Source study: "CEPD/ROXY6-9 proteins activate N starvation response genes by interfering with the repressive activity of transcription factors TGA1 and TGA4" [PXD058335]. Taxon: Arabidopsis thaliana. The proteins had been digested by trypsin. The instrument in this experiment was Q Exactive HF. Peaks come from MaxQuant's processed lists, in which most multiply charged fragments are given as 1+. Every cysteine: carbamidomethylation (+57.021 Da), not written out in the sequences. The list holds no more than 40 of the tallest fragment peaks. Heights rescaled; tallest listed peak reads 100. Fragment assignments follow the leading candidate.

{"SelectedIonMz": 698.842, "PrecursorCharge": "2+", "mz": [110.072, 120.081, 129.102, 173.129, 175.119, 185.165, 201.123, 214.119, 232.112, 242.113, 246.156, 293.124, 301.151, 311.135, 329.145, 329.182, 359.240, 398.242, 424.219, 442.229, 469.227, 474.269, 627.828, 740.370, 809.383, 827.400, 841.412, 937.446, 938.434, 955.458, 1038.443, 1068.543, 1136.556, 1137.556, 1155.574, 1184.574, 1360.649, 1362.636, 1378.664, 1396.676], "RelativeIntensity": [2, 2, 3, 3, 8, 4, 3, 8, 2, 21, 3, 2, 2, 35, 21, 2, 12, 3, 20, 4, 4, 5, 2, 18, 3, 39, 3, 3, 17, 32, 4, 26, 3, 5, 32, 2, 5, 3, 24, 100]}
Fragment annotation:
175.119  y1 +R
246.156  y2 +A
359.240  y3 +L
474.269  y4 +D
740.370  y6 +HE
827.400  y7 +S
955.458  y8 +Q
1068.543  y9 +L
1155.574  y10 +S
627.828  y11^2 +V
242.113  b2 +[Formyl]-NV
329.145  b3 +S
442.229  b4 +L
1038.443  b9
809.383  y7-H2O
937.446  y8-H2O
938.434  y8-NH3
469.227  y8-H2O^2
1137.556  y10-H2O
311.135  b3-H2O
424.219  b4-H2O
214.119  a2
301.151  a3
1396.676  precursor
173.129  internal SL-CO
201.123  internal SL
329.182  internal SLQ
110.072  immonium H
Candidates:
#1 [Formyl]-NVSLQSHEDLAR (0.90)
PTMs: formylation on the N-terminus | Chemical formula: C57H93N19O22 | Monoisotopic mass: 1395.6743 Da | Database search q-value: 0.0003 | Precursor neutral mass: 1395.669 Da | Residues the ladder does not order: H7-E8